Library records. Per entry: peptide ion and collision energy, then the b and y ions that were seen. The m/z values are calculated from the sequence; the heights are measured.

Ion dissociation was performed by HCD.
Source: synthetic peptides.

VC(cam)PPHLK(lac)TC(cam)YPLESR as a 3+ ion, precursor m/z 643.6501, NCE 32
- 601.330 (100) "y5",
- 262.151 (59) "y2",
- 175.119 (44) "y1",
- 764.394 (30) "y6",
- 301.169 (17) "y5++",
- 504.278 (17) "y4",
- 704.355 (14) "b6",
- 391.194 (10) "y3",
- 583.278 (8) "b9++",
- 669.840 (4) "y10++",
- 835.422 (4) "y13++",
- 1005.519 (1) "b8",
- 786.896 (1) "y12++"

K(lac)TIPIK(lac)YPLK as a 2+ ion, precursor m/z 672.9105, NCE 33
- 930.566 (100) "y7",
- 302.171 (30) "b2",
- 357.250 (25) "y3",
- 520.313 (18) "y4",
- 1043.650 (17) "y8",
- 415.255 (15) "b3",
- 465.787 (14) "y7++",
- 720.429 (12) "y5",
- 147.113 (8) "y1",
- 1144.698 (7) "y9",
- 833.513 (5) "y6",
- 260.197 (3) "y2",
- 522.329 (1) "y8++",
- 625.392 (1) "b5",
- 512.308 (1) "b4"

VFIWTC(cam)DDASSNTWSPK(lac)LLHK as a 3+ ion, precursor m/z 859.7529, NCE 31
- 247.144 (100) "b2",
- 807.509 (40) "y6",
- 894.541 (39) "y7",
- 284.172 (24) "y2",
- 1080.620 (20) "y8",
- 360.228 (13) "b3",
- 397.256 (9) "y3",
- 1382.743 (9) "y11",
- 147.113 (7) "y1",
- 1181.668 (7) "y9",
- 546.307 (6) "b4",
- 1469.775 (6) "y12",
- 404.258 (6) "y6++",
- 510.340 (5) "y4",
- 1295.711 (4) "y10",
- 710.456 (4) "y5",
- 1655.839 (3) "y14",
- 828.423 (2) "y14++",
- 591.338 (2) "y9++",
- 735.391 (2) "y12++",
- 1166.057 (2) "y19++",
- 540.814 (1) "y8++",
- 1770.866 (1) "y15",
- 1540.812 (1) "y13",
- 647.355 (1) "b5",
- 447.774 (1) "y7++"

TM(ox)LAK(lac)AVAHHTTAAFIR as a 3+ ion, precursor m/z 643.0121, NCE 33
- 839.973 (100) "y15++",
- 783.431 (83) "y14++",
- 916.500 (65) "y8",
- 249.090 (64) "b2",
- 779.441 (57) "y7",
- 747.912 (54) "y13++",
- 1053.559 (39) "y9",
- 647.854 (34) "y12++",
- 1124.596 (32) "y10",
- 175.119 (29) "y1",
- 362.174 (27) "b3",
- 678.393 (23) "y6",
- 458.754 (18) "y8++",
- 527.283 (17) "y9++",
- 562.802 (15) "y10++",
- 612.336 (13) "y11++",
- 1294.702 (11) "y12",
- 1223.664 (10) "y11",
- 577.346 (10) "y5",
- 506.309 (7) "y4",
- 433.212 (5) "b4",
- 435.271 (4) "y3",
- 288.203 (4) "y2",
- 633.328 (3) "b5",
- 913.491 (3) "y16++",
- 874.470 (2) "b8",
- 625.322 (2) "b11++"

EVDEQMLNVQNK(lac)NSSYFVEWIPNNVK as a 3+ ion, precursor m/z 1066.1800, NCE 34
- 571.320 (100) "y5",
- 684.404 (15) "y6",
- 999.526 (11) "y8",
- 870.483 (11) "y7",
- 732.287 (7) "b6",
- 1098.594 (7) "y9",
- 1058.482 (6) "b9",
- 360.224 (6) "y3",
- 601.246 (6) "b5",
- 1245.663 (5) "y10",
- 474.267 (4) "y4",
- 229.118 (4) "b2",
- 845.371 (4) "b7",
- 147.113 (3) "y1",
- 344.145 (3) "b3",
- 959.414 (3) "b8",
- 1408.726 (2) "y11",
- 473.188 (2) "b4",
- 246.181 (2) "y2",
- 1495.758 (2) "y12",
- 1186.541 (2) "b10",
- 1582.790 (2) "y13",
- 1500.700 (1) "b12",
- 1300.584 (1) "b11",
- 1696.833 (1) "y14",
- 750.854 (1) "b12++"

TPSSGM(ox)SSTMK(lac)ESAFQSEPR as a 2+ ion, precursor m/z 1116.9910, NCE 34
- 272.172 (100) "y2",
- 921.442 (62) "y8",
- 1050.485 (52) "y9",
- 1381.642 (48) "y11",
- 1250.601 (45) "y10",
- 1569.721 (42) "y13",
- 175.119 (31) "y1",
- 1656.753 (24) "y14",
- 763.373 (24) "y6",
- 488.246 (21) "y4",
- 199.108 (18) "b2"

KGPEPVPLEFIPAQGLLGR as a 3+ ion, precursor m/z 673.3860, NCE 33
- 811.478 (100) "y8",
- 947.520 (34) "b9",
- 1094.588 (32) "b10",
- 406.243 (17) "y8++",
- 608.340 (16) "b6",
- 515.330 (11) "y5",
- 714.426 (11) "y7",
- 643.389 (10) "y6",
- 1207.672 (9) "b11",
- 818.477 (7) "b8",
- 353.200 (4) "b7++",
- 175.119 (3) "y1",
- 474.263 (3) "b9++",
- 345.224 (3) "y3",
- 924.562 (2) "y9",
- 232.140 (2) "y2",
- 1071.631 (2) "y10",
- 412.219 (2) "b4",
- 462.785 (1) "y9++",
- 458.309 (1) "y4",
- 409.742 (1) "b8++",
- 186.124 (1) "b2",
- 1200.674 (1) "y11",
- 547.798 (1) "b10++",
- 509.272 (1) "b5",
- 868.491 (1) "y16++",
- 322.198 (1) "y6++"

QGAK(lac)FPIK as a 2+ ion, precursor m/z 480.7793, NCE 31
- 147.113 (100) "y1",
- 357.250 (93) "y3",
- 504.318 (71) "y4",
- 257.124 (27) "b3",
- 704.434 (19) "y5",
- 775.471 (14) "y6",
- 260.197 (14) "y2",
- 832.493 (13) "y7",
- 604.309 (6) "b5",
- 186.087 (6) "b2",
- 457.241 (4) "b4",
- 352.721 (4) "y5++",
- 302.658 (3) "b5++",
- 351.184 (3) "b6++",
- 388.239 (2) "y6++",
- 814.446 (1) "b7",
- 701.362 (1) "b6",
- 416.750 (1) "y7++",
- 407.727 (1) "b7++"

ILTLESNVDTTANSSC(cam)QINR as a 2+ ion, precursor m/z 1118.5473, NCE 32
- 1366.602 (100) "y12",
- 978.442 (50) "y8",
- 227.175 (43) "b2",
- 328.223 (42) "b3",
- 1251.575 (39) "y11",
- 289.162 (35) "y2",
- 1049.479 (34) "y9",
- 1666.745 (34) "y15",
- 1150.527 (32) "y10",
- 777.367 (26) "y6",
- 864.399 (25) "y7",
- 1465.670 (24) "y13",
- 175.119 (24) "y1",
- 870.493 (24) "b8",
- 690.335 (20) "y5",
- 570.350 (15) "b5",
- 530.305 (13) "y4",
- 1795.787 (12) "y16",
- 771.425 (10) "b7",
- 402.246 (8) "y3",
- 441.307 (7) "b4",
- 985.520 (6) "b9",
- 1579.713 (5) "y14",
- 1258.652 (5) "b12",
- 1546.760 (1) "b15",
- 1005.463 (1) "y18++"

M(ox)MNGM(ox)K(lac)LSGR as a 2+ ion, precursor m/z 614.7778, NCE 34
- 319.172 (100) "y3",
- 950.472 (83) "y8",
- 432.257 (64) "y4",
- 836.429 (58) "y7",
- 632.373 (55) "y5",
- 279.083 (42) "b2",
- 232.140 (33) "y2",
- 175.119 (24) "y1",
- 1081.513 (17) "y9",
- 393.126 (14) "b3",
- 779.408 (12) "y6",
- 450.148 (8) "b4",
- 541.260 (4) "y9++",
- 390.208 (4) "y6++",
- 475.740 (3) "y8++"

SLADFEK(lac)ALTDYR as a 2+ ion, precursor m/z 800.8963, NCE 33
- 338.182 (100) "y2",
- 738.378 (62) "y6",
- 938.494 (60) "y7",
- 201.123 (57) "b2",
- 1067.537 (52) "y8",
- 1214.605 (46) "y9",
- 1329.632 (38) "y10",
- 1400.669 (37) "y11",
- 667.341 (32) "y5",
- 554.257 (25) "y4",
- 175.119 (14) "y1",
- 387.187 (14) "b4",
- 453.209 (13) "y3",
- 272.160 (12) "b3",
- 663.298 (7) "b6",
- 534.256 (3) "b5",
- 607.806 (2) "y9++",
- 863.415 (2) "b7",
- 469.751 (1) "y7++",
- 757.380 (1) "y12++",
- 432.211 (1) "b7++",
- 632.309 (1) "b11++",
- 1513.753 (1) "y12"